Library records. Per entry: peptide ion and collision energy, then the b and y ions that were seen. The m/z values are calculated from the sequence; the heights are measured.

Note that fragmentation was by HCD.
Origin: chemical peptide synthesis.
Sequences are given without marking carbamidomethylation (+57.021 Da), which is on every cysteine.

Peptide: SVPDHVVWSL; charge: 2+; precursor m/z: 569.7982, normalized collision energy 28
110.071 1 imm H
132.102 38 y(1)
187.108 62 b(2)
219.134 79 y(2)
405.213 27 y(3)
460.735 2 b(8)++
476.748 90 y(8)++
504.251 5 b(9)++
536.246 2 b(5)
603.350 1 y(5)
635.315 14 b(6)
734.383 70 b(7)
740.409 3 y(6)
855.436 2 y(7)
920.462 24 b(8)
952.489 100 y(8)
1007.495 15 b(9)

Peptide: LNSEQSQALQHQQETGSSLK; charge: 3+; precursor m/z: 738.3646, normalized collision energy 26
147.113 6 y(1)
228.134 35 b(2)
315.166 7 b(3)
444.209 5 b(4)
557.778 7 y(10)++
621.807 5 y(11)++
678.349 8 y(12)++
713.868 25 y(13)++
777.897 7 y(14)++
821.413 57 y(15)++
885.442 29 y(16)++
949.964 33 y(17)++
993.480 100 y(18)++
1050.501 16 y(19)++

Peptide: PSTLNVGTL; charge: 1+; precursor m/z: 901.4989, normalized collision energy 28
185.092 3 b(2)
233.150 1 y(2)
286.140 19 b(3)
290.171 3 y(3)
389.239 3 y(4)
399.224 20 b(4)
503.282 13 y(5)
513.267 71 b(5)
612.335 100 b(6)
616.366 2 y(6)
669.357 7 b(7)
717.414 2 y(7)
770.404 11 b(8)
804.446 1 y(8)

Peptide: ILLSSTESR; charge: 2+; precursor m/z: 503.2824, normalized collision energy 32
175.119 3 y(1)
227.175 54 b(2)
246.624 1 y(4)++
262.151 10 y(2)
290.140 1 y(5)++
333.656 1 y(6)++
340.259 3 b(3)
390.198 1 y(7)++
391.194 2 y(3)
427.292 1 b(4)
446.740 1 y(8)++
492.241 5 y(4)
579.273 18 y(5)
666.305 63 y(6)
779.389 100 y(7)
892.473 14 y(8)